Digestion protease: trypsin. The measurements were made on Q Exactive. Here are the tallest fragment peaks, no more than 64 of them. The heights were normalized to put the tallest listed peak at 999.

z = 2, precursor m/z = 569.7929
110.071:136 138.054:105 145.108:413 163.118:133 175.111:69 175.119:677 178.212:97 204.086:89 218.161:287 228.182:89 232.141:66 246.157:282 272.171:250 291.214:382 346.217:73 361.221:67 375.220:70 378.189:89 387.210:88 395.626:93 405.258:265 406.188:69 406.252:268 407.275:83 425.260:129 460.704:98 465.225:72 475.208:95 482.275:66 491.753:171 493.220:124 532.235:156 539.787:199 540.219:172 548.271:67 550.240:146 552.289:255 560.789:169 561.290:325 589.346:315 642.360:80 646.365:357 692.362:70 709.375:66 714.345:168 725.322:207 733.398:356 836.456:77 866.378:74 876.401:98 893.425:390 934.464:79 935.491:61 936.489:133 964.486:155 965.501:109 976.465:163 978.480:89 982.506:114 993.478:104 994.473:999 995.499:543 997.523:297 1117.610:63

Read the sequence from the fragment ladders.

The precursor at m/z 569.7929 with charge 2+ has a neutral mass of 1137.571 Da.

y series, reading in from the C-terminus, initial value water plus a proton (19.018):
y1 291.214: +272.196 = K(+144.10)
y2 405.258: +114.044 = N
y4 589.346: +184.088 = maybe P + S; order not shown
y5 646.365: +57.019 = G
y6 733.398: +87.033 = S
y7 893.425: +160.027 = C(+57.02)
From the final y ion to the full peptide (MH+): 245.15 = T with the terminal +144.10

We read the b series from the N-terminus, starting from a proton (1.007):
b1 246.157: +245.150 = T with the terminal +144.10
b2 406.188: +160.031 = C(+57.02)
b3 493.220: +87.032 = S
b4 550.240: +57.020 = G

These steps get as far as [+144.1021]-TC[+57.0215]SG{184.088}NK[+144.1021], leaving the gaps open.

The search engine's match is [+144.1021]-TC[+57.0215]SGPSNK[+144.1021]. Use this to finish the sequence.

PS accounts for the 184.088 gap (calc. 184.085).
Calculated mass 1137.569 Da; observed 1137.571 Da.

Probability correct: 99%
Annotation: {"intact tag": 145.11, "a(1)": 218.16, "b(1)": 246.16, "y(1)": 291.21, "a(2)": 378.19, "y(2)": 405.26, "b(2)": 406.19, "a(3)": 465.23, "b(3)-H2O": 475.21, "b(3)": 493.22, "b(4)-H2O": 532.24, "b(4)": 550.24, "prec-H2O++": 560.79, "y(4)": 589.35, "y(5)": 646.37, "y(6)": 733.40, "y(7)-NH3": 876.40, "y(7)": 893.43}